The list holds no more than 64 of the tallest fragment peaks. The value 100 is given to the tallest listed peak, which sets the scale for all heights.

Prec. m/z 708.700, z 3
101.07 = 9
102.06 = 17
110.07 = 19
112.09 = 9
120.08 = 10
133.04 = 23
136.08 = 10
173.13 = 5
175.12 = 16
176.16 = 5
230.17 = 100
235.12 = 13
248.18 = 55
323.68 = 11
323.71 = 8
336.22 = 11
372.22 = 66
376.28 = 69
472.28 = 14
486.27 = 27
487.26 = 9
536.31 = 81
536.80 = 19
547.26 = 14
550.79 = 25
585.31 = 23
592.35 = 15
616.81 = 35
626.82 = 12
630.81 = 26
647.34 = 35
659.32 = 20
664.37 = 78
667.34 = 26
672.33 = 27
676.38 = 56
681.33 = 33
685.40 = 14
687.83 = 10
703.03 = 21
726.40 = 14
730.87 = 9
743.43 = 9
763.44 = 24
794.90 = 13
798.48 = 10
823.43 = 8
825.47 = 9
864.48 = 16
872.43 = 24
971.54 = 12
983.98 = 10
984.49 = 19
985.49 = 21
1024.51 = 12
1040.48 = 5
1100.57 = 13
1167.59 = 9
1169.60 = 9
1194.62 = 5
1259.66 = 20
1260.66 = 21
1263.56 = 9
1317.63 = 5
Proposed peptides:
  (tmt)-LREDVEEC(cam)TVQC(cam)K(tmt), 99%
Modified residues: a TMT 6/10/11-plex tag on the N-terminus, carbamidomethylation on C8, carbamidomethylation on C12 and a TMT 6/10/11-plex tag on K13; Elemental formula: C82[13C]8H152N22[15N]2O30S2; Calculated monoisotopic mass: 2123.0757 Da; Share of listed intensity explained: 56%; Protein: Elastin microfibril interfacer 1a (emilin1a, I3IYD9); Location: 605-617; Observed mass: 2123.078 Da; Order not fixed by the main ion series: L1-D4, V5-E6
What each peak is:
101.07 = 9 imm. Q
102.06 = 17 imm. E
110.07 = 19 unknown
112.09 = 9 imm. R-NH3
120.08 = 10 unknown
133.04 = 23 imm. C(cam)
136.08 = 10 unknown
173.13 = 5 unknown
175.12 = 16 unknown
176.16 = 5 unknown
230.17 = 100 tag ion
235.12 = 13 unknown
248.18 = 55 unknown
323.68 = 11 unknown
323.71 = 8 unknown
336.22 = 11 unknown
372.22 = 66 b4(2+)
376.28 = 69 y1
472.28 = 14 unknown
486.27 = 27 b6(2+)
487.26 = 9 unknown
536.31 = 81 y2
536.80 = 19 unknown
547.26 = 14 unknown
550.79 = 25 b7(2+)
585.31 = 23 unknown
592.35 = 15 unknown
616.81 = 35 unknown
626.82 = 12 unknown
630.81 = 26 b8(2+)
647.34 = 35 y3-NH3
659.32 = 20 unknown
664.37 = 78 y3
667.34 = 26 unknown
672.33 = 27 b9-H2O(2+)
676.38 = 56 unknown
681.33 = 33 b9(2+)
685.40 = 14 unknown
687.83 = 10 unknown
703.03 = 21 parent-NH3(3+)
726.40 = 14 b4-NH3
730.87 = 9 b10(2+)
743.43 = 9 b4
763.44 = 24 y4
794.90 = 13 b11(2+)
798.48 = 10 unknown
823.43 = 8 unknown
825.47 = 9 b5-NH3
864.48 = 16 y5
872.43 = 24 unknown
971.54 = 12 b6
983.98 = 10 unknown
984.49 = 19 unknown
985.49 = 21 unknown
1024.51 = 12 y6
1040.48 = 5 unknown
1100.57 = 13 b7
1167.59 = 9 unknown
1169.60 = 9 unknown
1194.62 = 5 unknown
1259.66 = 20 unknown
1260.66 = 21 unknown
1263.56 = 9 unknown
1317.63 = 5 unknown

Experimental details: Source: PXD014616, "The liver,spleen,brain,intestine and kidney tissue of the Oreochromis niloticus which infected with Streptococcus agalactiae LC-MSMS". Source species: Oreochromis niloticus niloticus. Experimental condition: fraction: 5. Enzymatic digestion was performed using trypsin. The measurements used Q Exactive as the mass spectrometer and HCD for fragmentation.